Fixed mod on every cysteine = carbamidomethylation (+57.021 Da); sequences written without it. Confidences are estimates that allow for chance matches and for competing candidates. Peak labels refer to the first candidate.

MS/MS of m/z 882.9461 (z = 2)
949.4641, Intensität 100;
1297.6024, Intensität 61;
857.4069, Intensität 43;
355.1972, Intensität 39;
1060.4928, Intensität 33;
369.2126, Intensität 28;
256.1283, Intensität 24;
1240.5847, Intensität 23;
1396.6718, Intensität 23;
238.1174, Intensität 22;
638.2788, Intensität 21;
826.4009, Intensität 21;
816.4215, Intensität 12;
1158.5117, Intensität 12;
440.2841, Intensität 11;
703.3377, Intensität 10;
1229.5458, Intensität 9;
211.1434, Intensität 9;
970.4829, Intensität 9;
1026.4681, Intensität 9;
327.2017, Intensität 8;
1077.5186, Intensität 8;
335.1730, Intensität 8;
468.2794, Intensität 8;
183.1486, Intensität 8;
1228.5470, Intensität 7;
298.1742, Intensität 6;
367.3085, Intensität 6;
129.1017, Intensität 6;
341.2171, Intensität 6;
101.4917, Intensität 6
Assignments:
  638.2788 y6
  949.4641 y9 +PTL
  1077.5186 y10 +Q
  1240.5847 y11 +Y
  1297.6024 y12 +G
  1396.6718 y13 +V
  826.4009 y16 2+ +PSA
  211.1434 b2 +IP
  298.1742 b3 +S
  369.2126 b4 +A
  468.2794 b5 +V
  816.4215 b8 +GYQ
  129.1017 y1-H2O
  1060.4928 y10-NH3
  183.1486 a2
  341.2171 a4
  440.2841 a5
  238.1174 int(PSA-H2O)
  256.1283 int(PSA)
  355.1972 int(PSAV)
Peptide call: IPSAVGYQPTLASEM(ox)GK 99%
Modifications: oxidation on M15 | Calculated monoisotopic mass: 1763.8764 Da | Mass error: +0.7 ppm | Matched intensity: 79% | Bond coverage: 9 of 16 | Measured neutral mass: 1763.878 Da | Order not shown by the fragments: P9-L11, A12-K17

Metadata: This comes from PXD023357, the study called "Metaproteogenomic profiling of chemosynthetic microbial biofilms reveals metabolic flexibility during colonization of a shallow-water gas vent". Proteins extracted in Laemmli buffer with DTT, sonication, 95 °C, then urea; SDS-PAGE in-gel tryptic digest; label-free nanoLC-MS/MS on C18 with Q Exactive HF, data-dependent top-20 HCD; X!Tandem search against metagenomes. Enzyme: trypsin.